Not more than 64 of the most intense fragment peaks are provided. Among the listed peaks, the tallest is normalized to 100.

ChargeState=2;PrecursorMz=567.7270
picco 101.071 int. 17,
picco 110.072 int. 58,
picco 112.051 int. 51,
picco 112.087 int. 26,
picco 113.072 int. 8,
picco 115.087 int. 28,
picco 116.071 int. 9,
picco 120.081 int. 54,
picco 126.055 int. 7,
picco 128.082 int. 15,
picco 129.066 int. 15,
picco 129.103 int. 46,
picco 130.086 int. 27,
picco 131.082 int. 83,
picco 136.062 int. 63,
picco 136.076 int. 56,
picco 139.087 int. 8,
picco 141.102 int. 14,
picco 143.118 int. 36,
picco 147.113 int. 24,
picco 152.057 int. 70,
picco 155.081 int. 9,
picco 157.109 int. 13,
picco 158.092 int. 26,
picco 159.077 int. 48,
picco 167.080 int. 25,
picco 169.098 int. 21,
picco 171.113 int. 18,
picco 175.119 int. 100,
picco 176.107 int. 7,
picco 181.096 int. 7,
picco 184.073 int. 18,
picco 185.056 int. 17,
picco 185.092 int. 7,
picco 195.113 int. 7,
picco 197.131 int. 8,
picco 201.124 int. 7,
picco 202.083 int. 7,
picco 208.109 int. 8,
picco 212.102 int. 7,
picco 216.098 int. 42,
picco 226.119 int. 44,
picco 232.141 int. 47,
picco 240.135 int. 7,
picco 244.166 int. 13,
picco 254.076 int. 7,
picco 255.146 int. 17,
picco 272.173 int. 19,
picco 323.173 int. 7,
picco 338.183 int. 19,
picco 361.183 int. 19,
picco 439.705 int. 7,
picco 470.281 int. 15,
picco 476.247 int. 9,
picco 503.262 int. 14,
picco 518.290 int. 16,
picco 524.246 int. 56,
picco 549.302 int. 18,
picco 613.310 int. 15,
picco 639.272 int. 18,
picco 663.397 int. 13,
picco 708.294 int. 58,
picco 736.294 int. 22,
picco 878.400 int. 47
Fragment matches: 175.119 = y1 +R; 232.141 = y2 +G; 361.183 = y3 +E; 524.246 = y4 +Y; 639.272 = y5 +D; 159.077 = b2 +SA; 216.098 = b3 +G; 157.109 = y1-H2O; 158.092 = y1-NH3; 708.294 = y6-H3PO4; 878.400 = y8-H3PO4; 439.705 = y8-H3PO4^2; 131.082 = a2; 112.087 = Imm-R-NH3; 136.076 = Imm-Y
Candidates:
1. SAGLS(ph)DYEGR (0.99)
Mods: phosphorylation on S5
Error: +0.4 ppm
Share of listed intensity explained: 40%
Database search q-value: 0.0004
Protein's organism: Neurospora crassa
Order not shown by the fragments: S1-A2, L4-S5

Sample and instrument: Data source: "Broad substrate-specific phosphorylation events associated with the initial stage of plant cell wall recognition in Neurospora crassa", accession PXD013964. Biological source: Neurospora crassa. The sample: strain: FGSC 2489; genotype: wild type; medium: Vogel's salts, pre-grown on 2% sucrose; treatment: D-galacturonic acid + L-rhamnose; dose: 1 mM each; time: 2 minute; extract: IMAC phosphopeptide enrichment. Enzyme used for proteolysis: trypsin. Spectra were acquired on Q Exactive.